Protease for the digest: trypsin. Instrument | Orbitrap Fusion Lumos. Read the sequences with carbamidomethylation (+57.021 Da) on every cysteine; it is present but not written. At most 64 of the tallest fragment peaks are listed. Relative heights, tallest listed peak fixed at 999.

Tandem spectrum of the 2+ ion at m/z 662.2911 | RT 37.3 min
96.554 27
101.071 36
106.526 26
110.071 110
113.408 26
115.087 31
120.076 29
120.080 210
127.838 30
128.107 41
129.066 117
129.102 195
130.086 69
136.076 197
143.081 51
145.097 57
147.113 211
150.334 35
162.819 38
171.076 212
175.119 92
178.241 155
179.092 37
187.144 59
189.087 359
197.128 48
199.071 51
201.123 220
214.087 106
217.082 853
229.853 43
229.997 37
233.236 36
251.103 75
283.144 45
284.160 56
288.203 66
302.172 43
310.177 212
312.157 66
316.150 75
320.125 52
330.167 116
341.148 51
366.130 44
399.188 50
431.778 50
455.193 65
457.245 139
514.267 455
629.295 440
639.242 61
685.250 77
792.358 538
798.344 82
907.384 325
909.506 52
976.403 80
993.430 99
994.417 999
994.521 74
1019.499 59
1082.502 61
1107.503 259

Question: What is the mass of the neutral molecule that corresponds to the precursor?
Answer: From (m/z − 1.00728) × 2 we get 1322.568 Da.

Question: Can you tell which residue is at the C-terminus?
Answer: K, that is, lysine.

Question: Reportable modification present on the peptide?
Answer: Reportable modification: yes; deamidation on N7.

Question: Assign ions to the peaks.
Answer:
| m/z | ion |
|---|---|
| 147.113 | y1 +K |
| 310.177 | y2 +Y |
| 457.245 | y3 +F |
| 514.267 | y4 +G |
| 629.295 | y5 +N[Deamidated] |
| 792.358 | y6 +Y |
| 907.384 | y7 +D |
| 994.417 | y8 +S |
| 1107.503 | y9 +I |
| 217.082 | b2 +TD |
| 330.167 | b3 +I |
| 129.102 | y1-H2O |
| 130.086 | y1-NH3 |
| 976.403 | y8-H2O |
| 199.071 | b2-H2O |
| 312.157 | b3-H2O |
| 399.188 | b4-H2O |
| 189.087 | a2 |
| 302.172 | a3 |
| 201.123 | internal IS |
| 316.150 | internal DIS |
| 320.125 | internal N[Deamidated]GF |
| 366.130 | internal SDY |
| 120.080 | immonium F |
| 136.076 | immonium Y |

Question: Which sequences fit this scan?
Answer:
#1 TDISDYN[Deamidated]GFYK	0.99

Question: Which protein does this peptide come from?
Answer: NADH-quinone oxidoreductase subunit N (nuoN, A0A0T7APS3), residues 349 to 359.

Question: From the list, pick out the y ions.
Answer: y1, y2, y3, y4, y5, y6, y7, y8 and y9.

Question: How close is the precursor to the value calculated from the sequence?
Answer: theoretical_mz=662.2906; error=+0.7 ppm.